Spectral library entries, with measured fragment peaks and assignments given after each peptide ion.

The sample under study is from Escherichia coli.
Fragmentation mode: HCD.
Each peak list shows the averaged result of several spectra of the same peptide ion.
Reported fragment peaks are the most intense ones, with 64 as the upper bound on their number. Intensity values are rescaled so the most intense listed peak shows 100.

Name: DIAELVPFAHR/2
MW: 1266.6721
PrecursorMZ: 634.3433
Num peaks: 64
101.072 10
102.055 13 imm(E)
110.072 17 imm(H)
115.087 10
116.071 12
120.081 25 imm(F)
129.103 25
130.087 7
133.061 4
136.076 12
141.102 5
143.118 4
147.077 6
147.113 13
155.082 9
159.092 6
169.134 19 internal-VP-CO
171.150 4
173.092 6 internal-AE-CO
175.120 22 y1
183.113 4
183.150 11
185.129 4 internal-IA
185.165 10 internal-LV-CO
186.124 5
187.071 5
197.129 24 internal-VP
198.124 8
201.088 27 internal-AE
201.124 70 a2
211.145 9
212.103 5
213.160 10 internal-LV
215.139 11 internal-EL-CO
217.082 4
217.135 8 internal-PF-CO
226.119 63
227.102 4
228.135 6
229.119 42 b2
229.155 13
230.117 6
243.134 7 internal-EL
244.130 18
245.130 5 internal-PF
300.156 23 b3
310.213 17 internal-LVP
325.188 15
341.183 6
394.247 8
422.241 22
429.199 29 b4
438.272 8
534.810 10
535.318 10
542.285 10 b5
610.312 7 y5-NH3
627.337 100 y5
630.314 7
680.396 5
726.406 30 y6
839.491 23 y7
968.532 15 y8
1039.572 20 y9
Chance of being right: 99%

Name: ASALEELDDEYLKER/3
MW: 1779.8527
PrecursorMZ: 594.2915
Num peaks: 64
102.055 11 imm(E)
110.071 21
120.081 100
129.102 16
131.081 31 a2
136.075 20 imm(Y)
141.065 13 b2-H2O
157.133 34
159.076 30 b2
159.091 21
167.081 16
175.119 44 y1
185.128 23
185.164 15
200.139 22
203.117 95
212.102 65 b3-H2O
215.138 27
228.134 24
230.113 16 b3
231.096 10
241.081 10
246.090 10
251.120 64
255.149 17
259.091 21
272.176 30
279.115 15
299.171 18
304.160 22 y2
393.158 11
432.256 22 y3
465.708 24
476.245 24
476.739 17 y7++
521.226 12 internal-DEYL
531.289 12
534.253 19 y8++
545.340 17 y4
590.795 31 y9++
591.288 19 y9++ M+1
603.271 14
630.359 11
638.789 22
646.307 20 y10-H2O++
655.316 27 y10++
662.306 26
695.333 10
708.401 22 y5
710.831 30 y11-H2O++
719.837 32 y11++
752.351 15
758.417 14
776.381 14 y12++
793.348 32
837.444 17 y6
887.455 37
930.407 35
952.471 19 y7
1000.535 11
1058.468 12
1067.497 37 y8
1180.583 19 y9
1205.530 11
Chance of being right: 99%

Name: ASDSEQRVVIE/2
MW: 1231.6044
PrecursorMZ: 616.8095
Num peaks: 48
101.071 4 imm(Q)
102.055 14 imm(E)
110.071 15
113.071 7
129.102 64
130.050 15 y1-H2O
130.086 8
131.081 25 a2
136.076 12
141.066 9 b2-H2O
147.113 14
148.061 77 y1
159.076 30 b2
171.113 5
171.149 5 internal-VV-CO
175.119 30
178.053 5
185.128 14
185.165 21 internal-VI-CO
199.144 7 internal-VV
210.025 13
213.160 18 internal-VI
256.092 17 b3-H2O
261.145 100 y2
274.103 7 b3
387.673 15 b7++
423.209 35
428.200 10 b8-H2O++
437.207 21 b8++
464.235 5
472.743 15
486.742 5 b9++
600.295 8
699.376 9
715.334 7
743.440 18 y6
774.336 21 b7
805.414 12
814.405 9
845.412 9 a8
872.477 9 y7
873.402 31 b8
944.480 21 a9
959.511 14 y8
972.473 62 b9
1057.551 7 a10
1074.536 13 y9
1085.555 10 b10
Chance of being right: 99%